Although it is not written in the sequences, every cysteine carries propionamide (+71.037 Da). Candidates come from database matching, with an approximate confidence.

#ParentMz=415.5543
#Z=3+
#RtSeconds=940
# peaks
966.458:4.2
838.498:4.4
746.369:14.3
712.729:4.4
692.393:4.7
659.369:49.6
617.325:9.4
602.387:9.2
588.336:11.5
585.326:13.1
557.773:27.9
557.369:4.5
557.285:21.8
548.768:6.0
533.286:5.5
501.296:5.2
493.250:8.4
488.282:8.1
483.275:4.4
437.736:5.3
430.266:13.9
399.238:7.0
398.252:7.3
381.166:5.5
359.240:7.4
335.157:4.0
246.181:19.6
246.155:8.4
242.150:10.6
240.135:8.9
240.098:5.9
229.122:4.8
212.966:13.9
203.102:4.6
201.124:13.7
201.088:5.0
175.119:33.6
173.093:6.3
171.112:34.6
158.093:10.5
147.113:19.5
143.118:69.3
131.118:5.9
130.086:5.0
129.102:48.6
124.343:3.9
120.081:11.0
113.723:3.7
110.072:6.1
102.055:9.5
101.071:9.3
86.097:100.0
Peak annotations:
- 175.119: y1
- 246.155: y2
- 359.240: y3
- 488.282: y4
- 617.325: y5
- 746.369: y6
- 437.736: y7 2+
- 242.150: b2
- 158.093: y1-NH3
- 493.250: y8-H2O 2+
- 557.285: y9-H2O 2+
- 557.773: y9-NH3 2+
- 86.097: immonium L/I
- 101.071: immonium Q
- 102.055: immonium E
What it could be:
1) IQEKEEELAR: high, 99%
Theoretical neutral mass: 1243.6408 Da | Mass error: +0.2 ppm | Cleavages seen: 8 of 9 | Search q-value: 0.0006 | Source protein: Periplakin (PPL, F1N2K8) | Location: 1448-1457 | Taxon: Bos taurus

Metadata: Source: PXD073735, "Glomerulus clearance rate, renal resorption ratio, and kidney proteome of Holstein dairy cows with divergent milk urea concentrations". Species sampled: Bos taurus. Sample details: strain: German Holstein; material: kidney cortex and medulla; medium: total mixed ration, 15% crude protein. Proteins were digested with trypsin. These spectra were measured on Q Exactive HF.